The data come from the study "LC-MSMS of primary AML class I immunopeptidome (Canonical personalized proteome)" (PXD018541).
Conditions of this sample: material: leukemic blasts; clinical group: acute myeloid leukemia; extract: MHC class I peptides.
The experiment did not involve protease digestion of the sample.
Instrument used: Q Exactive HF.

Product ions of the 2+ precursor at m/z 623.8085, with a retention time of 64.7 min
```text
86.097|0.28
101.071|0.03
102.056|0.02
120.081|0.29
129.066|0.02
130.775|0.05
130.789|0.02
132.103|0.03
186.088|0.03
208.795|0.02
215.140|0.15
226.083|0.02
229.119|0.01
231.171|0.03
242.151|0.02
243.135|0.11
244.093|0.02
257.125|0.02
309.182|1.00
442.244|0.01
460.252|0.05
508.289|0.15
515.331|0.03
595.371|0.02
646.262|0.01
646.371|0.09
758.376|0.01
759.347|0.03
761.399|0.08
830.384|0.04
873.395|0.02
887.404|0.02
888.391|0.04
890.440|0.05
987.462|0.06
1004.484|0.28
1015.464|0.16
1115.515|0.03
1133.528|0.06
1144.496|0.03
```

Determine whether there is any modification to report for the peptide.
No, nothing to report.

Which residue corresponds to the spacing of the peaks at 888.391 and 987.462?
The interval measures 99.071 and matches valine (V), residue mass 99.068.

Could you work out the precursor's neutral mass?
1245.602 Da, the result of (m/z minus 1.00728) times 2.

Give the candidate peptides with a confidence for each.
IENEDMRVQL
How sure: confident

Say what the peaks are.
imm L/I (86.097), y_8 (1004.484), a_2 (215.140), b_2 (243.135), y_5 (646.371), y_6 (761.399), b_8 (987.462), y_9 (1133.528), y_7 (890.440), b_7 (888.391), y_1 (132.103), b_9 (1115.515), imm Q (101.071), y_4 (515.331), imm E (102.056), y_2-H2O (242.151)
Probable co-eluting peptide: GEDGRMIAGQVL, 2+, precursor 623.32. Ions: y_2 (231.171), b_6 (646.262), b_7 (759.347), b_8 (830.384), b_9 (887.404), b_10 (1015.464)